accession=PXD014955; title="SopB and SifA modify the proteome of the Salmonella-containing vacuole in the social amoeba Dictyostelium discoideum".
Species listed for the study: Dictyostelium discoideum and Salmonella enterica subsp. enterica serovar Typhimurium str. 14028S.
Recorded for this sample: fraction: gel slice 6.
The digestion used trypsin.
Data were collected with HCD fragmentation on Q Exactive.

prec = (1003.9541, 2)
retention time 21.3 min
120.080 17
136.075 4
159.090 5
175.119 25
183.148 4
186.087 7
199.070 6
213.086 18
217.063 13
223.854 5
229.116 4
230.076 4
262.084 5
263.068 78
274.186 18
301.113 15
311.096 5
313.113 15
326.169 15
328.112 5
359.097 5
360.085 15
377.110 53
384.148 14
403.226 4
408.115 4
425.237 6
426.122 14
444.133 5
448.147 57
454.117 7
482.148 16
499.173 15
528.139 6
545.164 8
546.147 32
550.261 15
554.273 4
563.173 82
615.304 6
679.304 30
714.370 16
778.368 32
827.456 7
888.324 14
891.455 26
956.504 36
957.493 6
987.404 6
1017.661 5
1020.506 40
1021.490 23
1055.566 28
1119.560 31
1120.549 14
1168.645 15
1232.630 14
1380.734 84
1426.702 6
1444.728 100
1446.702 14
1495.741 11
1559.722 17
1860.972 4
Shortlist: {"M[Oxidation]DNADPDLVEIVEM[Oxidation]EVR": "very strong"}
Modified residues: oxidation on M1 and oxidation on M14
Molecular formula: C82H135N21O33S2
Calculated mass: 2005.8973 Da
Error: -1.8 ppm
Source protein: Elongation factor Tu, mitochondrial (tufm, Q54HB2)
Location: 164-180
Protein's organism: Dictyostelium discoideum
Precursor neutral mass: 2005.894 Da
Residues whose order the peaks leave open: M1-D2, P6-L8
Fragment annotation:
175.12  y1
274.19  y2
403.23  y3
550.26  y4
679.30  y5
778.37  y6
891.46  y7
1020.51  y8
1119.56  y9
1444.73  y12
263.07  b2
377.11  b3
448.15  b4
563.17  b5
987.40  b9
615.30  y5-CH4SO
714.37  y6-CH4SO
827.46  y7-CH4SO
956.50  y8-CH4SO
1055.57  y9-CH4SO
1168.65  y10-CH4SO
1380.73  y12-CH4SO
199.07  b2-CH4SO
313.11  b3-CH4SO
359.10  b3-H2O
360.09  b3-NH3
384.15  b4-CH4SO
499.17  b5-CH4SO
545.16  b5-H2O
546.15  b5-NH3
186.09  int NA
213.09  int DP
229.12  int DL
230.08  int DN
301.11  int DNA
326.17  int PDL
328.11  int DPD
425.24  int PDLV